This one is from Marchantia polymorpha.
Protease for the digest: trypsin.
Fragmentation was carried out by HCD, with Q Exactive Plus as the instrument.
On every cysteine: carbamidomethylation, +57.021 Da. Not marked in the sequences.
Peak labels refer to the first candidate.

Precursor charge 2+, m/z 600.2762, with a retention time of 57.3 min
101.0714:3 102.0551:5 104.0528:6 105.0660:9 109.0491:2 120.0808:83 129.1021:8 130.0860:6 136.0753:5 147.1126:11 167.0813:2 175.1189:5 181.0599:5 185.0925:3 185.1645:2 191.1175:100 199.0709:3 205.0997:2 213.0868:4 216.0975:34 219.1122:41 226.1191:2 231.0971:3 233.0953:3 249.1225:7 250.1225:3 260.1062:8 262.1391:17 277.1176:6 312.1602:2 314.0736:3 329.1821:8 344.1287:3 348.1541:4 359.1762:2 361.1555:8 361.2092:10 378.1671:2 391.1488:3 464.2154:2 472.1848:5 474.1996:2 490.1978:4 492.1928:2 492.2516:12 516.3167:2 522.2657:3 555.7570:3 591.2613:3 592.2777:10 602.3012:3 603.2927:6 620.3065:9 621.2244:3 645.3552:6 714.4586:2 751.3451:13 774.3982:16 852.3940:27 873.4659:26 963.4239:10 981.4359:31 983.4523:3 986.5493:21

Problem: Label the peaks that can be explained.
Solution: y1+ +K = 147.11 | y2+ +D = 262.14 | y3+ +V = 361.21 | y4+ +M = 492.25 | y5+ +Q = 620.31 | y6+ +M = 751.35 | y7+ +T = 852.39 | y8+ +E = 981.44 | b2+ +AF = 219.11 | b3+ +E = 348.15 | y1-H2O+ = 129.10 | y1-NH3+ = 130.09 | y5-H2O+ = 602.30 | y8-H2O+ = 963.42 | a2+ = 191.12 | int(TM-CO) = 205.10 | int(ET-H2O) = 213.09 | int(ET) = 231.10 | int(TM) = 233.10 | int(FE-CO) = 249.12 | int(MQ) = 260.11 | int(FE) = 277.12 | int(QMV) = 359.18 | int(TMQ) = 361.16 | int(FET) = 378.17 | int(MQM) = 391.15 | int(QMVD) = 474.20 | int(ETMQ) = 490.20 | int(TMQM) = 492.19 | immonium Q = 101.07 | immonium E = 102.06 | immonium M = 104.05 | immonium F = 120.08

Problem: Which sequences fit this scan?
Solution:
1) AFETMQMVDK (confidence 99%)